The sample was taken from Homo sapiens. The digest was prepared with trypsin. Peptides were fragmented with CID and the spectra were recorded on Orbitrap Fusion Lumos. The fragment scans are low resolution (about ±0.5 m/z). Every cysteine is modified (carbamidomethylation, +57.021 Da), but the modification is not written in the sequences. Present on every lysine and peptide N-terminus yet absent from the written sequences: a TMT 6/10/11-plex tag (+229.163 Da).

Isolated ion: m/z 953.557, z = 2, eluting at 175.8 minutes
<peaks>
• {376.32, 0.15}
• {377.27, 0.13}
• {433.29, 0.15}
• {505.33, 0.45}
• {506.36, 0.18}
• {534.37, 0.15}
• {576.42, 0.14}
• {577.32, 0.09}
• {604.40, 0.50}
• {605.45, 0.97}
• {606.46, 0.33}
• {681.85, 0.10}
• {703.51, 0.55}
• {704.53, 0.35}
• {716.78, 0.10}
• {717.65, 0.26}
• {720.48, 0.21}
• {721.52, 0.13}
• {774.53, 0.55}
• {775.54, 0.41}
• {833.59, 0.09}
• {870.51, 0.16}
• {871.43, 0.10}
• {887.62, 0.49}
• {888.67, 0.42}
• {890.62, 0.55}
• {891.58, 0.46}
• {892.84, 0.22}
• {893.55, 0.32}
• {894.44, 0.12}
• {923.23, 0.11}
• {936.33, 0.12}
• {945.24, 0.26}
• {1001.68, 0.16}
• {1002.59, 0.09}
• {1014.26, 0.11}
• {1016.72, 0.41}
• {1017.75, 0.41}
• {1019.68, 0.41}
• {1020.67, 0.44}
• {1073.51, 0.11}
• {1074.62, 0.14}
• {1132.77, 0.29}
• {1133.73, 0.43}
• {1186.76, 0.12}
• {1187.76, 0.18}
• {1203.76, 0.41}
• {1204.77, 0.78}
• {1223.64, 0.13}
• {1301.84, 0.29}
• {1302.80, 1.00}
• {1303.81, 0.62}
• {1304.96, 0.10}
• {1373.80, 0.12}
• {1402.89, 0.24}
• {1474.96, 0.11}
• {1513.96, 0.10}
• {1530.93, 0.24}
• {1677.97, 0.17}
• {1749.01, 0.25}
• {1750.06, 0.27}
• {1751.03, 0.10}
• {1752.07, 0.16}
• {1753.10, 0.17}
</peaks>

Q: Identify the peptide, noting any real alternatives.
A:
* FQVVAIEGLDATGK: 0.99

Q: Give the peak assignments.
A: {"376.32": "y(1)", "377.27": "b(1)", "433.29": "y(2)", "505.33": "b(2)", "506.36": "b(2) isotope", "534.37": "y(3)", "576.42": "a(3)", "604.40": "b(3)", "605.45": "y(4)", "606.46": "y(4) isotope", "703.51": "b(4)", "720.48": "y(5)", "721.52": "y(5) isotope", "774.53": "b(5)", "833.59": "y(6)", "870.51": "b(6)-NH3", "871.43": "b(6)-NH3 isotope", "887.62": "b(6)", "890.62": "y(7)", "1001.68": "y(8)-H2O", "1016.72": "b(7)", "1019.68": "y(8)", "1132.77": "y(9)", "1186.76": "b(9)", "1203.76": "y(10)", "1301.84": "b(10)", "1302.80": "y(11)", "1303.81": "y(11) isotope", "1513.96": "b(13)-NH3", "1530.93": "b(13)"}

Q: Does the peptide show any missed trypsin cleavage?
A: None were missed.

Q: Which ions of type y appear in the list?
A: y1, y2, y3, y4, y5, y6, y7, y8, y9, y10 and y11.